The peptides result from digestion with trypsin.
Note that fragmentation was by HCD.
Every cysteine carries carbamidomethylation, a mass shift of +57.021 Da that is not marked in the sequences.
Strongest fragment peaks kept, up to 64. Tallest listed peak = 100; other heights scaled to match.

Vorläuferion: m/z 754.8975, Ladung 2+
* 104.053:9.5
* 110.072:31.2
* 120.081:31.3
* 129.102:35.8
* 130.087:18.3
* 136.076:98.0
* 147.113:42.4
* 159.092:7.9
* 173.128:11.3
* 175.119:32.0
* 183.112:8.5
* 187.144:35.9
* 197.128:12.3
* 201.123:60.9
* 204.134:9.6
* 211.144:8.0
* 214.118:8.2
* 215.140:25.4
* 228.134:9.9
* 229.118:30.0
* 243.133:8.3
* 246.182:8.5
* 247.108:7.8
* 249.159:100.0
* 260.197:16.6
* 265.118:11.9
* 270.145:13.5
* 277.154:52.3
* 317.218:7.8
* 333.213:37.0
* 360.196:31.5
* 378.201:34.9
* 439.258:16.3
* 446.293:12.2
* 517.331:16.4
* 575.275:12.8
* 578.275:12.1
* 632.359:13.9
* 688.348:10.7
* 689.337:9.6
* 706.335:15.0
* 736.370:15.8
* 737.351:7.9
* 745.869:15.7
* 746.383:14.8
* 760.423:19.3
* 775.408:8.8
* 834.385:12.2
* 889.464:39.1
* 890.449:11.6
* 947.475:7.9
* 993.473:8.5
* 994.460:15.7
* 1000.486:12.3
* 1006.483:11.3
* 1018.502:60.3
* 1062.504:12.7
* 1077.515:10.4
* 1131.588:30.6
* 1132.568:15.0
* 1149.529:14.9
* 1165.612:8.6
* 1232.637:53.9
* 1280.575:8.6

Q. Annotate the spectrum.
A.
m/z 147.113: y1
m/z 246.182: y2
m/z 333.213: y3
m/z 446.293: y4
m/z 517.331: y5
m/z 632.359: y6
m/z 760.423: y7
m/z 889.464: y8
m/z 1018.502: y9
m/z 1131.588: y10
m/z 1232.637: y11
m/z 277.154: b2
m/z 378.201: b3
m/z 129.102: y1-18
m/z 130.087: y1-17
m/z 1000.486: y9-18
m/z 360.196: b3-18
m/z 249.159: a2
m/z 746.383: parent-17^2+
m/z 173.128: int. IS-28
m/z 183.112: int. IS-18
m/z 187.144: int. TL-28
m/z 197.128: int. TL-18
m/z 201.123: int. IS
m/z 215.140: int. TL
m/z 243.133: int. LE
m/z 247.108: int. YT-18
m/z 265.118: int. YT
m/z 136.076: Imm-Y

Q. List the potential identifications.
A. IYTLEEQDAISVK (near certain, 99%)